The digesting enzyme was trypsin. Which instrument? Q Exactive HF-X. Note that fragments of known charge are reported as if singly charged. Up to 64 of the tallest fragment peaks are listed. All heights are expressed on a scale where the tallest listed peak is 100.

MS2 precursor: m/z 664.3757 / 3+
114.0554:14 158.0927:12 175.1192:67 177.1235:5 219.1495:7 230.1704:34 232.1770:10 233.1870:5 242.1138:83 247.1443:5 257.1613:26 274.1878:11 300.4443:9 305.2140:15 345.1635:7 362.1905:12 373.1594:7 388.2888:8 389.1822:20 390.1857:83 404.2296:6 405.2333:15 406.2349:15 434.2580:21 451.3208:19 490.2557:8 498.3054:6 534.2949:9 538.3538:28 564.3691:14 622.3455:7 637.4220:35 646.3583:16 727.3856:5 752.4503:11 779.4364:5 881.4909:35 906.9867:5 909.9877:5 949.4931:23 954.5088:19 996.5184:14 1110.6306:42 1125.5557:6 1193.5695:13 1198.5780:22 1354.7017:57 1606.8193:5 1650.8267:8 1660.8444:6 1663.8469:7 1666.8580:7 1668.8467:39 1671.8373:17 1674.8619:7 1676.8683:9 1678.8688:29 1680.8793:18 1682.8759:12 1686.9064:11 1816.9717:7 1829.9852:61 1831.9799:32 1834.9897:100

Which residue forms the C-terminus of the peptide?
Lysine (K)

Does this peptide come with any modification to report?
Yes. Modification list: a TMTpro tag on the N-terminus, a TMTpro tag on K2 and a TMTpro tag on K9.

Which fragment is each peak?
y1 = 451.32; y2 = 538.35; y3 = 637.42; y4 = 752.45; y5 = 881.49; y6 = 996.52; y7 = 1125.56; y8^2+ = 779.44; b1 = 434.26; b3^2+ = 498.31; b4 = 1110.63; b6 = 1354.70; b7^2+ = 727.39; cleaved tag = 305.21

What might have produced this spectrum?
- (tmtpro)-EK(tmtpro)EDEDVSK(tmtpro) | 99%

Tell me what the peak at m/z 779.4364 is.
At m/z 779.4364 the ion is y8^2+, which denotes the last 8 residues (KEDEDVSK), charge 2+.

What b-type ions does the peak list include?
b1, b3, b4, b6 and b7.

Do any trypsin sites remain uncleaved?
1; cleavage was missed after K2.

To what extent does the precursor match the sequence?
A theoretical m/z of 664.3753 puts the error at +0.6 ppm.